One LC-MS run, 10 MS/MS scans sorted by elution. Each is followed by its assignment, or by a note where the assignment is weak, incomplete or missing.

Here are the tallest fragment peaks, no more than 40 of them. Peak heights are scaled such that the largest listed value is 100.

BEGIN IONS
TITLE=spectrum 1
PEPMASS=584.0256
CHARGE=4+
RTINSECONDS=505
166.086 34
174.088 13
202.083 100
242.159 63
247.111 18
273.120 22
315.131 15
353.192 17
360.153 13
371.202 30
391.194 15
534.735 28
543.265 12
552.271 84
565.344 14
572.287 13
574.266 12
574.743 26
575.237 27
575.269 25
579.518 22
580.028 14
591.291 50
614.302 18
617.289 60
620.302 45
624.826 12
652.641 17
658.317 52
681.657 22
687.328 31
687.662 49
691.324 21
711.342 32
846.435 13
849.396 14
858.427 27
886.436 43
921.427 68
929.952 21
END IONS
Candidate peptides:
* SNASNSGGGGTGHHDGVSHAAAAGKK picked at isotope +1	85%
Peak assignments: 174.088 (a_2), 202.083 (b_2), 273.120 (b_3), 360.153 (b_4), 371.202 (y_12^3), 572.287 (y_19^3), 579.518 (p-NH3^4), 591.291 (y_20^3), 620.302 (y_21^3), 624.826 (y_13^2), 658.317 (y_22^3), 687.328 (y_23^3), 687.662 (y_23^3 13C), 886.436 (y_20^2), 929.952 (y_21^2)

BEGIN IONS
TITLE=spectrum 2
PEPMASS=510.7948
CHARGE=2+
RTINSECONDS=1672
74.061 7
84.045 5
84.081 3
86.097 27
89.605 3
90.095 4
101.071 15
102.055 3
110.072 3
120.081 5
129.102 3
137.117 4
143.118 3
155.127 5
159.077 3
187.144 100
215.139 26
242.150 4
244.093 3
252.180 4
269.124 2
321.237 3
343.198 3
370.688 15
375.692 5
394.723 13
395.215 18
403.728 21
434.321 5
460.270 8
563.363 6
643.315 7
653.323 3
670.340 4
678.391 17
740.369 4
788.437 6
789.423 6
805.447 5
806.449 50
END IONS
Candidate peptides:
* TIQDEIR(+10.01)K(+8.01)	99%
Peak assignments: 74.061 (a_1), 84.045 (Imm-E-H2O), 86.097 (Imm-L/I), 101.071 (Imm-Q), 102.055 (Imm-E), 137.117 (y_1-H2O), 155.127 (y_1), 187.144 (a_2), 215.139 (b_2), 242.150 (int IQ), 244.093 (int QD), 321.237 (y_2), 343.198 (b_3), 394.723 (y_6-H2O^2), 395.215 (y_6-NH3^2), 403.728 (y_6^2), 434.321 (y_3), 460.270 (y_7^2), 563.363 (y_4), 678.391 (y_5), 788.437 (y_6-H2O), 789.423 (y_6-NH3), 806.449 (y_6)

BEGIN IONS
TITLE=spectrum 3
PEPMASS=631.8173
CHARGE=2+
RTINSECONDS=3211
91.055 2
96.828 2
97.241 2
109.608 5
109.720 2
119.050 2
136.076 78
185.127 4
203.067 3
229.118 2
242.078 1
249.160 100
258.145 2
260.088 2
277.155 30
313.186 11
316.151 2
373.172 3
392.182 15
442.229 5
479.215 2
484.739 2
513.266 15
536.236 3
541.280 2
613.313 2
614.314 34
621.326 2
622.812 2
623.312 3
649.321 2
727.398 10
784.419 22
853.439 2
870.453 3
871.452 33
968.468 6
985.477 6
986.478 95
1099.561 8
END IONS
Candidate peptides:
* YLDSGLTAEQR(+10.01)	99%
Peak assignments: 136.076 (Imm-Y), 185.127 (y_1), 203.067 (int DS), 229.118 (int LD), 242.078 (int DSG-H2O), 249.160 (a_2), 258.145 (int SGL), 260.088 (int DSG), 277.155 (b_2), 313.186 (y_2), 316.151 (int LDS), 373.172 (int LDSG), 392.182 (b_3), 442.229 (y_3), 479.215 (b_4), 484.739 (y_9-H2O^2), 513.266 (y_4), 536.236 (b_5), 541.280 (y_10-H2O^2), 614.314 (y_5), 621.326 (a_6), 622.812 (p-H2O^2), 623.312 (p-H2O^2 13C), 649.321 (b_6), 727.398 (y_6), 784.419 (y_7), 853.439 (y_8-H2O), 871.452 (y_8), 968.468 (y_9-H2O), 986.478 (y_9), 1099.561 (y_10)

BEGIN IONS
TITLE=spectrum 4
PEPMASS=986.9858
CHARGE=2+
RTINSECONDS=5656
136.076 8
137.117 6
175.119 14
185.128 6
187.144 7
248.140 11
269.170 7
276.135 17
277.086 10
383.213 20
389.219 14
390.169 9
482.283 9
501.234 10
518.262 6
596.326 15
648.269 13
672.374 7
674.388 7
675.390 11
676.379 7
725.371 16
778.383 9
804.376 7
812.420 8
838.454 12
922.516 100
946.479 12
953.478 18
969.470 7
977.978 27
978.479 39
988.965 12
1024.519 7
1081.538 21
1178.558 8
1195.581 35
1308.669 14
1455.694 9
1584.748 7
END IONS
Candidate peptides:
* QFIEM(+15.99)INGADIENVNNK(+8.01)	99%
Peak assignments: 137.117 (y_1-H2O), 248.140 (a_2), 269.170 (y_2), 276.135 (b_2), 277.086 (int EM(+15.99)), 383.213 (y_3), 389.219 (b_3), 390.169 (int IEM(+15.99)), 482.283 (y_4), 501.234 (b_4-NH3), 518.262 (b_4), 596.326 (y_5), 648.269 (b_5-NH3), 725.371 (y_6), 778.383 (b_6), 838.454 (y_7), 953.478 (y_8), 977.978 (p-H2O^2), 978.479 (p-H2O^2 13C), 1024.519 (y_9), 1081.538 (y_10), 1178.558 (y_11-NH3), 1195.581 (y_11), 1308.669 (y_12), 1455.694 (y_13), 1584.748 (y_14)

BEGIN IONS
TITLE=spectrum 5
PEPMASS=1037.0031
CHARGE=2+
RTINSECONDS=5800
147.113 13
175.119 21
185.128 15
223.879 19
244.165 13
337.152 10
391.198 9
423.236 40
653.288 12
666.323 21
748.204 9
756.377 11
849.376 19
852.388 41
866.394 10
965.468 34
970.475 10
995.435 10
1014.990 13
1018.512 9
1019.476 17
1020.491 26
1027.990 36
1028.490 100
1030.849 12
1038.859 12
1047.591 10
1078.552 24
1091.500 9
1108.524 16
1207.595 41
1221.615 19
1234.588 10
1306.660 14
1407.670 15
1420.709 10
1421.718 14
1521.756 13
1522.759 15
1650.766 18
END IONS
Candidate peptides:
* KGESQTNVEIIGEQDFTR plus a sodium ion in place of a proton (+21.982 Da), site not determined	90%
Peak assignments: 175.119 (y_1), 337.152 (b_3), 423.236 (y_3), 653.288 (b_6), 666.323 (y_5), 849.376 (b_8-NH3), 852.388 (y_7), 866.394 (b_8), 965.468 (y_8), 995.435 (b_9), 1027.990 (p-H2O^2), 1028.490 (p-NH3^2), 1078.552 (y_9), 1091.500 (b_10-NH3), 1108.524 (b_10), 1207.595 (y_10), 1221.615 (b_11), 1306.660 (y_11), 1407.670 (b_13), 1420.709 (y_12), 1421.718 (y_12 13C), 1521.756 (y_13), 1522.759 (y_13 13C), 1650.766 (b_15)

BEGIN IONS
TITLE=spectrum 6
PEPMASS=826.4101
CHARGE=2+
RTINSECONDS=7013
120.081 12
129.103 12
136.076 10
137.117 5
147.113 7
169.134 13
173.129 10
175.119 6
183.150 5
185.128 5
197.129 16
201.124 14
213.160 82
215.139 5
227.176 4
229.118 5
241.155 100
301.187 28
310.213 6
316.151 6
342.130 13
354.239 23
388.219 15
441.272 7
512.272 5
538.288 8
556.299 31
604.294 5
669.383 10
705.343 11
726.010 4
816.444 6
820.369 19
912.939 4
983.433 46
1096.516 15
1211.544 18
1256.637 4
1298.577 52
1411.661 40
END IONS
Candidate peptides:
* (+26.02)-TLLSDIYDTSESPGK	70%
Peak assignments: 129.103 (y_1-H2O), 136.076 (Imm-Y), 147.113 (y_1), 173.129 (int LS-CO), 201.124 (int LS), 213.160 (a_2), 227.176 (int LL), 229.118 (int DI), 241.155 (b_2), 301.187 (y_3), 316.151 (int LSD), 354.239 (b_3), 388.219 (y_4), 441.272 (b_4), 538.288 (b_5-H2O), 556.299 (b_5), 604.294 (y_6), 669.383 (b_6), 705.343 (y_7), 820.369 (y_8), 983.433 (y_9), 1096.516 (y_10), 1211.544 (y_11), 1298.577 (y_12), 1411.661 (y_13)

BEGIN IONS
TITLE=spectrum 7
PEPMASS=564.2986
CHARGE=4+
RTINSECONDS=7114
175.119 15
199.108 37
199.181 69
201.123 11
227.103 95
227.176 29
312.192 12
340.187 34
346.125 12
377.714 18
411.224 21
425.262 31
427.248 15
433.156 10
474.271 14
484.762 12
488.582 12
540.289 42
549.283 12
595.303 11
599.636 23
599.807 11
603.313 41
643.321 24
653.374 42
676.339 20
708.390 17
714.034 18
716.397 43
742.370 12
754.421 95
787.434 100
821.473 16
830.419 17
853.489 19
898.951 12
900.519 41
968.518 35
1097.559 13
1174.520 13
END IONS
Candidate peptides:
* ILVMHGGLFSTEDVTLDHIR picked at isotope +1	99%
Peak assignments: 175.119 (y_1), 199.181 (a_2), 201.123 (int VT), 227.176 (b_2), 346.125 (int TED), 377.714 (y_6^2), 425.262 (y_3), 427.248 (y_7^2), 433.156 (int STED), 484.762 (y_8^2), 540.289 (y_4), 549.283 (y_9^2), 599.636 (y_16^3), 599.807 (y_10^2), 643.321 (y_11^2), 653.374 (y_5), 676.339 (y_18^3), 708.390 (b_7), 714.034 (y_19^3), 754.421 (y_6), 821.473 (b_8), 830.419 (y_15^2), 853.489 (y_7), 898.951 (y_16^2), 968.518 (y_8), 1097.559 (y_9)

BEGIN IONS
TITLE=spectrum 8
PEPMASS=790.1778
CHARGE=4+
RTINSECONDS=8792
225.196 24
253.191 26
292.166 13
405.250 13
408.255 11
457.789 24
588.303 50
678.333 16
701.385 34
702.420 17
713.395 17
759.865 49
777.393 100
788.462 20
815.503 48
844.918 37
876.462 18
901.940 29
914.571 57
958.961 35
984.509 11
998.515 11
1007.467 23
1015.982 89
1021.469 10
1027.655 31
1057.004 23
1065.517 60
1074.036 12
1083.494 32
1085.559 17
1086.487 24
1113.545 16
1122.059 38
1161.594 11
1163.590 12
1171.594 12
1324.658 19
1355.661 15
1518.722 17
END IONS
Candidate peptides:
* YKLPVTIVIVNNNGIYGGFDKDTFEAIR picked at isotope +1	90%
Peak assignments: 292.166 (b_2), 405.250 (b_3), 408.255 (b_7^2), 457.789 (b_8^2), 678.333 (y_12^2), 702.420 (b_6), 759.865 (y_13^2), 815.503 (b_7), 844.918 (y_15^2), 901.940 (y_16^2), 914.571 (b_8), 958.961 (y_17^2), 1007.467 (y_18-NH3^2), 1015.982 (y_18^2), 1027.655 (b_9), 1057.004 (y_19-NH3^2), 1065.517 (y_19^2), 1113.545 (y_20-NH3^2), 1122.059 (y_20^2), 1171.594 (y_21^2), 1355.661 (y_12), 1518.722 (y_13)

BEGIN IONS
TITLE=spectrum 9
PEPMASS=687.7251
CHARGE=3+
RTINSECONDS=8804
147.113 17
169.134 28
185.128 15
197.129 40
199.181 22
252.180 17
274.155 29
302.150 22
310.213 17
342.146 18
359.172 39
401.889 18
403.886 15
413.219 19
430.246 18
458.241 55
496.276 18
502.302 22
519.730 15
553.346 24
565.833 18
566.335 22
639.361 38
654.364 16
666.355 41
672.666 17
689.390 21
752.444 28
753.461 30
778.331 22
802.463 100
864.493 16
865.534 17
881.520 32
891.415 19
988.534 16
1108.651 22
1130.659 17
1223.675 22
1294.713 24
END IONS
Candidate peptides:
* (+26.02)-QFGVPVIADGGIQSIGHIVK	90%
Peak assignments: 147.113 (y_1), 169.134 (int VP-CO), 185.128 (int IA), 197.129 (int VP), 274.155 (a_2), 302.150 (b_2), 310.213 (int PVI), 342.146 (b_3-NH3), 359.172 (b_3), 430.246 (a_4), 458.241 (b_4), 496.276 (int PVIAD), 553.346 (y_5), 654.364 (b_6), 753.461 (y_7), 802.463 (y_16^2), 864.493 (y_8-NH3), 881.520 (y_8), 1108.651 (y_11), 1223.675 (y_12), 1294.713 (y_13)

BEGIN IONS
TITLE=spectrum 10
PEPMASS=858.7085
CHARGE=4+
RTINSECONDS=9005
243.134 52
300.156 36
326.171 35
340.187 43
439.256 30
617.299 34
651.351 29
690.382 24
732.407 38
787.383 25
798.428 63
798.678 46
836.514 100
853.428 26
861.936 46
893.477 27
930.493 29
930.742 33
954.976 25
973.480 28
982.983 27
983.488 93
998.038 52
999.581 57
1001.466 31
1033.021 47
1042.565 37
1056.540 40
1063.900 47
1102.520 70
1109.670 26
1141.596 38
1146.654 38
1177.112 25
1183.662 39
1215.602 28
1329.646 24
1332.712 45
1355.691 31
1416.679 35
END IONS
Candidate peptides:
* (+42.01)-LSPELVGLDLATGEPM(+15.99)KPVDLGVYDNYIVKK	30%
Peak assignments: 243.134 (b_2), 340.187 (b_3), 998.038 (y_17^2), 1042.565 (y_8), 1063.900 (y_29^3), 1141.596 (y_20^2), 1177.112 (y_21^2)

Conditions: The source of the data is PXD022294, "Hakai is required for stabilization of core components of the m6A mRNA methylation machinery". Sample from Drosophila melanogaster. Proteolysis: trypsin. Instrument = Q Exactive Plus; fragmentation = HCD.